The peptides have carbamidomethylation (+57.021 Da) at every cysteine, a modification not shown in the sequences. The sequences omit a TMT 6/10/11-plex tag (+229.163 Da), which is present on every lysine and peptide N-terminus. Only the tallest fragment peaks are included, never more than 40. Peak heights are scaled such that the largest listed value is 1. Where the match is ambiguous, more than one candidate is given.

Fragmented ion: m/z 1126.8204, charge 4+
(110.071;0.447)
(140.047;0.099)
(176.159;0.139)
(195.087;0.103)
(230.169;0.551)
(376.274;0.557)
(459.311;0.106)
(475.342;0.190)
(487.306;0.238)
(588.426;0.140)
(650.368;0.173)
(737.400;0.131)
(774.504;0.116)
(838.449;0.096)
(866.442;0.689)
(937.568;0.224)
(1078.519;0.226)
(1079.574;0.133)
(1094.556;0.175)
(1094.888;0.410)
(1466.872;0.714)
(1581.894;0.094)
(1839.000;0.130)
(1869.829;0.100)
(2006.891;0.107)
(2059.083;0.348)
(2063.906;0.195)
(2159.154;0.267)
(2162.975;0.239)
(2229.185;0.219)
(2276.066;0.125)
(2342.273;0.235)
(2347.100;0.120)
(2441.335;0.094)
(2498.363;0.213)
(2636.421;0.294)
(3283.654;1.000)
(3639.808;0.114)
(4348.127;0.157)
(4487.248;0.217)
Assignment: TGVYSEPDCSSTQLDHGVLAVGYGAEDGKDYWLVK, probability 0.99
Modifications: only the fixed ones
Elemental formula: C192[13C]12H310N45[15N]3O64S
Error: +0.3 ppm
Share of listed intensity explained: 71%
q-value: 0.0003
Species: Nematostella vectensis
Precursor neutral mass: 4503.252 Da
Order not shown by the fragments: T1-V3, P7-D8, C9-D15, G22-Y23, G24-E26, G28-D30
Labelled peaks: 376.274 y(1), 475.342 y(2), 588.426 y(3), 774.504 y(4), 937.568 y(5), 1466.872 y(8), 1581.894 y(9), 1839.000 y(12), 2059.083 y(14), 1079.574 y(15)++, 2229.185 y(16), 2342.273 y(17), 2441.335 y(18), 2498.363 y(19), 487.306 b(3), 650.368 b(4), 737.400 b(5), 866.442 b(6), 1078.519 b(8), 1869.829 b(15), 2006.891 b(16), 2063.906 b(17), 2162.975 b(18), 2276.066 b(19), 2347.100 b(20), 459.311 a(3), 838.449 a(6), 195.087 int HG, 110.071 Imm-H, 230.169 intact tag

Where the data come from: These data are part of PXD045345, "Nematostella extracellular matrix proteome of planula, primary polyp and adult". The sample material stems from Nematostella vectensis. Recorded for this sample: material: decellularized mesoglea (extracellular matrix). Proteolysis: trypsin. Spectra were acquired on Q Exactive.